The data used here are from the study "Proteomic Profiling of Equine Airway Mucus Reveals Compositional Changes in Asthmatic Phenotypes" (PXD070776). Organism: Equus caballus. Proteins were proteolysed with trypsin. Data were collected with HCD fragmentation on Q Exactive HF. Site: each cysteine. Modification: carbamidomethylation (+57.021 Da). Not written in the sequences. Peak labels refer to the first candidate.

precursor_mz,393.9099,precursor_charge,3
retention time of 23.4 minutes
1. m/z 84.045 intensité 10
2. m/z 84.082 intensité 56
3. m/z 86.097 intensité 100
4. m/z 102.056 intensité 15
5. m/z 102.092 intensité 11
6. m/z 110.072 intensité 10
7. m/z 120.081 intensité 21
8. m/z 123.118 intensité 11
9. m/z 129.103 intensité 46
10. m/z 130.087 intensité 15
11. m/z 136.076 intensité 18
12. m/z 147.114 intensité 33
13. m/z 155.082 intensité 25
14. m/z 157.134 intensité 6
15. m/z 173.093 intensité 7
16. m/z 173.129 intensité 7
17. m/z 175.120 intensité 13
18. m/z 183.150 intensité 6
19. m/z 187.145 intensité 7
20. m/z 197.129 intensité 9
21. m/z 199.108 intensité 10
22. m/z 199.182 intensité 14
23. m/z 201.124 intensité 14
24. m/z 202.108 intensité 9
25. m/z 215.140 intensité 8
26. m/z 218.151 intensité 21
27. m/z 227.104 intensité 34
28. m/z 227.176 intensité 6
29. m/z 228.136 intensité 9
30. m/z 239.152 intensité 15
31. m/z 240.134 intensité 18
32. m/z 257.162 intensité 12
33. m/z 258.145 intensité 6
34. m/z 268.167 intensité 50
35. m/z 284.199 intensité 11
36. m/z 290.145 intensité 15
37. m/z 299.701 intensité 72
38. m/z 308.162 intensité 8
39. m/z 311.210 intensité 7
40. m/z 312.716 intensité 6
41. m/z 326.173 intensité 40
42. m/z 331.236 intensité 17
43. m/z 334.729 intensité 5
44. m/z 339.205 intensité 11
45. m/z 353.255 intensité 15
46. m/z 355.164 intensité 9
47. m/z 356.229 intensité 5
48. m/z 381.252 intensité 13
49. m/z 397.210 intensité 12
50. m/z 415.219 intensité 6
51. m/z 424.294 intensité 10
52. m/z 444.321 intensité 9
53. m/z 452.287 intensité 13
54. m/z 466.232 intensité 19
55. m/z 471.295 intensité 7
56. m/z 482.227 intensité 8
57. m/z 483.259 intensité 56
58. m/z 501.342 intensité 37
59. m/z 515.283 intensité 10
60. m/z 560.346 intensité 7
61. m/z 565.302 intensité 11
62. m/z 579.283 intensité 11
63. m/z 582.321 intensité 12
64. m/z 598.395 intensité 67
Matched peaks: 147.11 = y1 +K; 218.15 = y2 +A; 331.24 = y3 +L; 444.32 = y4 +L; 501.34 = y5 +G; 598.40 = y6 +P; 299.70 = y6 2+; 257.16 = b2 +KQ; 483.26 = b4 +PE; 582.32 = b5 +V; 129.10 = y1-H2O; 130.09 = y1-NH3; 201.12 = y2-NH3; 239.15 = b2-H2O; 240.13 = b2-NH3; 466.23 = b4-NH3; 565.30 = b5-NH3; 155.08 = internal PG; 197.13 = internal VP; 199.11 = internal PE-CO; 199.18 = internal LL-CO; 227.10 = internal PE; 227.18 = internal LL; 268.17 = internal PGL; 284.20 = internal GLL; 308.16 = internal PEV-H2O; 326.17 = internal PEV; 355.16 = internal QPE; 381.25 = internal PGLL; 452.29 = internal PGLLA; 84.05 = imm. E-H2O; 84.08 = imm. K-NH3; 86.10 = imm. L/I; 102.06 = imm. E
Possible sequences: {"KQPEVPGLLAK": "99%"}
Modifications: none; Formula: C54H94N14O15; Calculated mass: 1178.7023 Da; Precursor mass error: +4.7 ppm; Intensity explained: 76%; Bond coverage: 8 of 10; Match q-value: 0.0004; From protein: Niban apoptosis regulator 1 (NIBAN1, A0A9L0THA7); Residues: 626-636; Organism: Equus caballus; Residues whose order the peaks leave open: K1-Q2, P3-E4